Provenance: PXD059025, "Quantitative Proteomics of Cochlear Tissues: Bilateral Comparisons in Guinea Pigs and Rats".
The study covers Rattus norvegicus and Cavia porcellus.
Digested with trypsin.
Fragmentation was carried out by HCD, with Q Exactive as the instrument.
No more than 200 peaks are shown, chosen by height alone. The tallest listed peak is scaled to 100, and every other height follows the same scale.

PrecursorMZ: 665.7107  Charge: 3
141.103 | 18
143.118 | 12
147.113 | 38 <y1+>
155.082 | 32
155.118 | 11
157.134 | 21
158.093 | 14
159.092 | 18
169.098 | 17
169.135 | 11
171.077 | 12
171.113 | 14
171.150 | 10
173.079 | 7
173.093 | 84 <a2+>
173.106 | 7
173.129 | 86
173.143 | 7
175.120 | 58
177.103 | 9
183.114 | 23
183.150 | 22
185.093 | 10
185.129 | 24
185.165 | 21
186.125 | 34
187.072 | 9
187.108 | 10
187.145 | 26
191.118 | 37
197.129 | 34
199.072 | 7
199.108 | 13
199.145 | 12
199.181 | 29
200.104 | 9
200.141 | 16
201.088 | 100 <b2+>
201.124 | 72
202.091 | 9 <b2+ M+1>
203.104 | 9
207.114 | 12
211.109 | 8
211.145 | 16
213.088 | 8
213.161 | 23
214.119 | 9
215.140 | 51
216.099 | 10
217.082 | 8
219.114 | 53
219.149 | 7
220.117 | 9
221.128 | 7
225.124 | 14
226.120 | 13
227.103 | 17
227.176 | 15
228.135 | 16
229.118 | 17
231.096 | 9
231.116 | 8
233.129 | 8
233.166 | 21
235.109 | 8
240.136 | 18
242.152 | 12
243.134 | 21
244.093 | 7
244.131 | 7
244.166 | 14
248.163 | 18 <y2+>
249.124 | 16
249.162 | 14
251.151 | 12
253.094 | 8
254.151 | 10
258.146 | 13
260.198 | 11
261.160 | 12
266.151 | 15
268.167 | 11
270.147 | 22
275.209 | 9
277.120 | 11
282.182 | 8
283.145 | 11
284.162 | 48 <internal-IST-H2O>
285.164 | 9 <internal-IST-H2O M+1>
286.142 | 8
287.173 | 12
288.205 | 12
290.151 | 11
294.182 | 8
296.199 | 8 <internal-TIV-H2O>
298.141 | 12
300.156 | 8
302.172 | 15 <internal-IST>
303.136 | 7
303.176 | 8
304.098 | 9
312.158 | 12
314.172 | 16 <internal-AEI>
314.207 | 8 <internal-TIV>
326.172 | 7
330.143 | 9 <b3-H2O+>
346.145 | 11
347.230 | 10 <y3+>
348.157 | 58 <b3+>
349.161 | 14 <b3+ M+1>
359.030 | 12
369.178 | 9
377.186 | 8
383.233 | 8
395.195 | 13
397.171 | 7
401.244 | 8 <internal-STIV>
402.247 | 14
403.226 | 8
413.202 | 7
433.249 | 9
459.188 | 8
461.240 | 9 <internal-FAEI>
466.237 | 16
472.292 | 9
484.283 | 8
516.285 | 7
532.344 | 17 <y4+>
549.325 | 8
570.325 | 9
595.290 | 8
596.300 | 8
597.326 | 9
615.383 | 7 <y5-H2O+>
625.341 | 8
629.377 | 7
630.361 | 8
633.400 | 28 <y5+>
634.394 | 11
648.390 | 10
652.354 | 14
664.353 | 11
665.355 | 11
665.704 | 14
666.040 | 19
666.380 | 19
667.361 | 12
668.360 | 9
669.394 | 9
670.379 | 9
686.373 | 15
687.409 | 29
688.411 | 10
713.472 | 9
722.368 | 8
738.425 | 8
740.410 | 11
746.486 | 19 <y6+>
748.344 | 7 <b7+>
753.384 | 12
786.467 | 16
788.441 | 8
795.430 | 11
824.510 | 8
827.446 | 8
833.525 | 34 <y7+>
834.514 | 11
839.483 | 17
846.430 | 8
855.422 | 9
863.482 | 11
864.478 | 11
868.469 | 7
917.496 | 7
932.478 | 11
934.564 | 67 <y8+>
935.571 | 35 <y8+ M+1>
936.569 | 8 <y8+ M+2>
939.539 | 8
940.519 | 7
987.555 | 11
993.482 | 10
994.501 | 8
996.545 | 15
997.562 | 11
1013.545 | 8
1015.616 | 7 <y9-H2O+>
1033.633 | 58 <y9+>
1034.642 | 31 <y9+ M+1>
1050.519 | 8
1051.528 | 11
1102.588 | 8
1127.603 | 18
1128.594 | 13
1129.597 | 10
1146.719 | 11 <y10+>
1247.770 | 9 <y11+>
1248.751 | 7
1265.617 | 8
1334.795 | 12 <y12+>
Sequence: AEFAEISTIVTSLTK[+57.0215]VTK (confidence 0.90)
PTMs: carbamidomethylation on K15
Chemical formula: C89H151N21O30
Calculated monoisotopic mass: 1994.0936 Da
Mass error: +8.4 ppm
Matched intensity: 26%
Bond coverage: 14 of 17
Observed mass: 1994.110 Da